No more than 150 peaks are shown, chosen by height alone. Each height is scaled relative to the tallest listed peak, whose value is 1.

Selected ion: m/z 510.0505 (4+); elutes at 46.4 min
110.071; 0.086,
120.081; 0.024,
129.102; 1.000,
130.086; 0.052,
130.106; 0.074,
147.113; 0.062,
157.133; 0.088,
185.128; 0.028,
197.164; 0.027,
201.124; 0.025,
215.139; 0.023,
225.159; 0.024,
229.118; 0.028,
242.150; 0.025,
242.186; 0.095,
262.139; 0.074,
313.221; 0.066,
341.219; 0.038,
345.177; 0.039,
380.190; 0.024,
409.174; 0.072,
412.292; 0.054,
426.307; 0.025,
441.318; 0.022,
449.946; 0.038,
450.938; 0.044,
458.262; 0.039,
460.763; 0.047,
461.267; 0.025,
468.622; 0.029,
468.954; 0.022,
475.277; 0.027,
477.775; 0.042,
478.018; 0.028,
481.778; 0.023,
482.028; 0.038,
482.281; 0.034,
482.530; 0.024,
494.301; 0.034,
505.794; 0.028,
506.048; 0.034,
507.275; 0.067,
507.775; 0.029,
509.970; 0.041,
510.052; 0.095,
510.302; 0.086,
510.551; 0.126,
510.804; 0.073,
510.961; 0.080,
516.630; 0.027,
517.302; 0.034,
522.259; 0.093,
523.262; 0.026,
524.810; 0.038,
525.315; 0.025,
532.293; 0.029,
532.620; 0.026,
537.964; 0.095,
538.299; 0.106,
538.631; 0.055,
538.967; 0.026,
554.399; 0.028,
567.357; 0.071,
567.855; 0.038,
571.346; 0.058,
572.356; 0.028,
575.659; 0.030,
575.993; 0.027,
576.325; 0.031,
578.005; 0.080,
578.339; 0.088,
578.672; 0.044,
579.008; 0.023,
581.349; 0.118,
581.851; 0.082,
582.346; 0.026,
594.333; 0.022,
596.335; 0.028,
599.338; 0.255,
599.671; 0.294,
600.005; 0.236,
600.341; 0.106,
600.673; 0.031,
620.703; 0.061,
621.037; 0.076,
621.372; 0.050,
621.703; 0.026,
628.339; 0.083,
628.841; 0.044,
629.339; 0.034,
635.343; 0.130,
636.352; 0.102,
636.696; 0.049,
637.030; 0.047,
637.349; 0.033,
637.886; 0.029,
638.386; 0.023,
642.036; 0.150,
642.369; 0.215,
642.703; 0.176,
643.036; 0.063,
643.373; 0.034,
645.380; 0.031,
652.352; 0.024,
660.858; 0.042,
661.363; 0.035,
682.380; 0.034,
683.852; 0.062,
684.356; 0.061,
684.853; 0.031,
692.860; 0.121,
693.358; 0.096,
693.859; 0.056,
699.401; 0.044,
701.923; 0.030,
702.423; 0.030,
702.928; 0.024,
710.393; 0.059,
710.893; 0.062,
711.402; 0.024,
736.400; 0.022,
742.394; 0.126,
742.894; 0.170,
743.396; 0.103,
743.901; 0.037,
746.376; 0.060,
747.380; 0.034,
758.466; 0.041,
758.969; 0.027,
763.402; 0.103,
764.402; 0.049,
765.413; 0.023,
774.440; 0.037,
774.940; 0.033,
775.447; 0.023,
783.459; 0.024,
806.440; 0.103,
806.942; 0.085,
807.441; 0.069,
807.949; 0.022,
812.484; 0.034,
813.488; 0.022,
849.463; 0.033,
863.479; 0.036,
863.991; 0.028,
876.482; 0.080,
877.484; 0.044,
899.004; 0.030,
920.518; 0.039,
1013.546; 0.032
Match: LKALKVEIEHLQLLM[+15.9949]DK
How sure: almost certain
Next best: none close
Modified residues: oxidation on M15 | Formula: C92H161N23O26S | Theoretical neutral mass: 2036.1704 Da | Matched intensity: 79% | Backbone bonds with an ion: 15 of 16 | From protein: Kinesin-like protein KIF6 (KIF6, Q6ZMV9) | Residues: 657-673 | Taxon: Homo sapiens | Observed mass: 2036.173 Da | Order taken from the database: I8-E9
Assignments: 147.113 is y1; 262.139 is y2; 409.174 is y3; 522.259 is y4; 635.343 is y5; 763.402 is y6; 876.482 is y7; 1013.546 is y8; 507.275 is y8++; 628.339 is y10++; 692.860 is y11++; 742.394 is y12++; 806.440 is y13++; 537.964 is y13+++; 575.659 is y14+++; 599.338 is y15+++; 642.036 is y16+++; 481.778 is y16++++; 242.186 is b2; 313.221 is b3; 426.307 is b4; 554.399 is b5; 581.349 is b10++; 701.923 is b12++; 758.466 is b13++; 129.102 is y1-H2O; 130.086 is y1-NH3; 345.177 is y3-CH4SO; 458.262 is y4-CH4SO; 571.346 is y5-CH4SO; 699.401 is y6-CH4SO; 746.376 is y6-NH3; 812.484 is y7-CH4SO; 475.277 is y8-CH4SO++; 596.335 is y10-CH4SO++; 660.858 is y11-CH4SO++; 683.852 is y11-H2O++; 710.393 is y12-CH4SO++; 774.440 is y13-CH4SO++; 225.159 is b2-NH3; 505.794 is precursor-NH3++++; 510.052 is precursor++++; 157.133 is int. AL-CO; 185.128 is int. AL; 201.124 is int. VE-CO; 229.118 is int. VE; 242.150 is int. LQ; 380.190 is int. IEH; 412.292 is int. ALKV; 441.318 is int. KALK; 110.071 is imm H; 130.106 is y1-H2O isotope; 482.028 is y16++++ isotope; 482.281 is y16++++ 2nd isotope; 482.530 is y16++++ 3rd isotope; 506.048 is precursor-NH3++++ isotope; 507.775 is y8++ isotope; 510.302 is precursor++++ isotope; 510.551 is precursor++++ 2nd isotope; 510.804 is precursor++++ 3rd isotope; 523.262 is y4 isotope; 538.299 is y13+++ isotope; 538.631 is y13+++ 2nd isotope; 538.967 is y13+++ 3rd isotope; 575.993 is y14+++ isotope; 576.325 is y14+++ 2nd isotope; 581.851 is b10++ isotope; 599.671 is y15+++ isotope; 600.005 is y15+++ 2nd isotope; 600.341 is y15+++ 3rd isotope; 628.841 is y10++ isotope; 629.339 is y10++ 2nd isotope; 636.352 is y5 isotope; 642.369 is y16+++ isotope; 642.703 is y16+++ 2nd isotope; 643.036 is y16+++ 3rd isotope; 661.363 is y11-CH4SO++ isotope; 684.356 is y11-H2O++ isotope; 684.853 is y11-H2O++ 2nd isotope; 693.358 is y11++ isotope; 693.859 is y11++ 2nd isotope; 702.423 is b12++ isotope; 702.928 is b12++ 2nd isotope; 710.893 is y12-CH4SO++ isotope; 742.894 is y12++ isotope; 743.396 is y12++ 2nd isotope; 743.901 is y12++ 3rd isotope; 747.380 is y6-NH3 isotope; 758.969 is b13++ isotope; 764.402 is y6 isotope; 774.940 is y13-CH4SO++ isotope; 775.447 is y13-CH4SO++ 2nd isotope; 806.942 is y13++ isotope; 807.441 is y13++ 2nd isotope; 807.949 is y13++ 3rd isotope; 813.488 is y7-CH4SO isotope; 877.484 is y7 isotope

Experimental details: Sample from Homo sapiens. Enzyme: trypsin. Fragmentation type: HCD.